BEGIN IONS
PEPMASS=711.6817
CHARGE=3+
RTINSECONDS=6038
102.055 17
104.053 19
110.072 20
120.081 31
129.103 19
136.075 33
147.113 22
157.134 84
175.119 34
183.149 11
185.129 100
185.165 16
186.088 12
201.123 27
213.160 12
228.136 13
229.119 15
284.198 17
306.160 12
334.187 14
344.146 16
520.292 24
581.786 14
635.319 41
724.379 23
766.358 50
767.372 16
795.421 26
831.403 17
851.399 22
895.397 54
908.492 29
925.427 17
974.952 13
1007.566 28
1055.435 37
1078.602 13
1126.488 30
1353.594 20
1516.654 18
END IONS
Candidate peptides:
1. AIVPVHYAGVAC[+57.0215]EMDTIMR [almost certain, 99%]
Calculated mass: 2132.0217 Da
Share of listed intensity explained: 71%
Backbone bonds with an ion: 13 of 18
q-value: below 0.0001
Precursor neutral mass: 2132.023 Da
Stretches of unproven order: A1-I2, P4-H6, A8-G9, T16-I17
Peak identities: imm(E) = 102.055; imm(M) = 104.053; imm(H) = 110.072; imm(Y) = 136.075; a2 = 157.134; y1 = 175.119; b2 = 185.129; internal IV-CO = 185.165; internal IV = 213.160; internal AGV = 228.136; b3 = 284.198; y2 = 306.160; internal PVH = 334.187; y4 = 520.292; y5 = 635.319; y6 = 766.358; y7 = 895.397; b9 = 908.492; y16(2+) = 925.427; y17(2+) = 974.952; b10 = 1007.566; y8 = 1055.435; b11 = 1078.602; y12 = 1353.594; y13 = 1516.654

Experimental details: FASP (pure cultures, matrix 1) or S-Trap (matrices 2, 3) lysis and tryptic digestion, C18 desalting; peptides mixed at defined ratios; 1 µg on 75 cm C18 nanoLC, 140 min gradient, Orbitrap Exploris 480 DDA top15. The digestion used trypsin. Acquisition details: instrument Orbitrap Exploris 480, fragmentation HCD.